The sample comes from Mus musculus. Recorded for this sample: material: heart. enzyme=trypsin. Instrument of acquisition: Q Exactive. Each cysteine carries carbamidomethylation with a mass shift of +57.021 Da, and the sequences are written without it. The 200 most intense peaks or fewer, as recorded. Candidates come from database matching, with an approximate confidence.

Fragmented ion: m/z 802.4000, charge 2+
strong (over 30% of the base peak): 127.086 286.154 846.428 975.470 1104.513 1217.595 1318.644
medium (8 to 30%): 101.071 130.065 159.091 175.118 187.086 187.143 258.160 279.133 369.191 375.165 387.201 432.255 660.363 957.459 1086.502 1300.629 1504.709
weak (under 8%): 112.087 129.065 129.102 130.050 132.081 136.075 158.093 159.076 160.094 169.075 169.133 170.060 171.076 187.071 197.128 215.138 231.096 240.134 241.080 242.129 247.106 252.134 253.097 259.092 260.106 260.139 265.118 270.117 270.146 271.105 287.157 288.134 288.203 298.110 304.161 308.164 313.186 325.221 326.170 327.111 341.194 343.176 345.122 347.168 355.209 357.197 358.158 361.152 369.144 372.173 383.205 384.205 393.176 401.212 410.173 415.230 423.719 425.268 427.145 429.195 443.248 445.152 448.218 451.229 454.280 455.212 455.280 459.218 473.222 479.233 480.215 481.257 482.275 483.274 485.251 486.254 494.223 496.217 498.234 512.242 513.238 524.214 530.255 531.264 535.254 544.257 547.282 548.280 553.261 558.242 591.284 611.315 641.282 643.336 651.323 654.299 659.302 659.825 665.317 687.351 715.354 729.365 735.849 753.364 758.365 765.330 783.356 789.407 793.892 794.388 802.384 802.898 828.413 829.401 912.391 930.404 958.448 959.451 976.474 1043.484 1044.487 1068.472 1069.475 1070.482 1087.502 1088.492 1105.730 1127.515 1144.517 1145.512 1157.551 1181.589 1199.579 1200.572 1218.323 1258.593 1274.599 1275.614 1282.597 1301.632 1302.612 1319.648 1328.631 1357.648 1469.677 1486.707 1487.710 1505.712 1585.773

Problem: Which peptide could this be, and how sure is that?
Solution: VWTIEEGELDKER
Assignment confidence: 99%
Alternatives: none close

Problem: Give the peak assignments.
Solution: 112.087 (imm(R-NH3)) | 158.093 (y1-NH3) | 159.076 (internal EG-CO) | 159.091 (imm(W)) | 160.094 (imm(W) M+1) | 175.118 (y1) | 187.071 (internal EG) | 187.143 (internal TI-CO) | 197.128 (internal TI-H2O) | 215.138 (internal TI) | 231.096 (internal EE-CO) | 241.080 (internal EE-H2O) | 258.160 (a2) | 259.092 (internal EE) | 260.139 (internal WT-CO) | 286.154 (b2) | 287.157 (b2 M+1) | 288.134 (internal WT) | 304.161 (y2) | 358.158 (internal ELD) | 369.191 (b3-H2O) | 372.173 (internal IEE) | 387.201 (b3) | 415.230 (y3-NH3) | 423.719 (y7^2) | 429.195 (internal IEEG) | 432.255 (y3) | 445.152 (internal EEGE) | 473.222 (internal TIEE) | 479.233 (y8-H2O^2) | 482.275 (b4-H2O) | 483.274 (b4-H2O M+1) | 486.254 (internal ELDK) | 530.255 (y4-NH3) | 547.282 (y4) | 548.280 (y4 M+1) | 611.315 (b5-H2O) | 643.336 (y5-NH3) | 659.825 (y11^2) | 660.363 (y5) | 758.365 (b6) | 789.407 (y6) | 793.892 (prec-NH3^2) | 794.388 (prec-NH3^2 M+1) | 828.413 (y7-H2O) | 829.401 (y7-NH3) | 846.428 (y7) | 957.459 (y8-H2O) | 958.448 (y8-NH3) | 959.451 (y8-NH3 M+1) | 975.470 (y8) | 976.474 (y8 M+1) | 1086.502 (y9-H2O) | 1087.502 (y9-H2O M+1) | 1104.513 (y9) | 1199.579 (y10-H2O) | 1200.572 (y10-NH3) | 1217.595 (y10) | 1300.629 (b11) | 1301.632 (b11 M+1) | 1318.644 (y11) | 1319.648 (y11 M+1) | 1486.707 (y12-H2O) | 1487.710 (y12-H2O M+1) | 1504.709 (y12) | 1505.712 (y12 M+1)

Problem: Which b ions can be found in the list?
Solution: b2, b3, b6 and b11.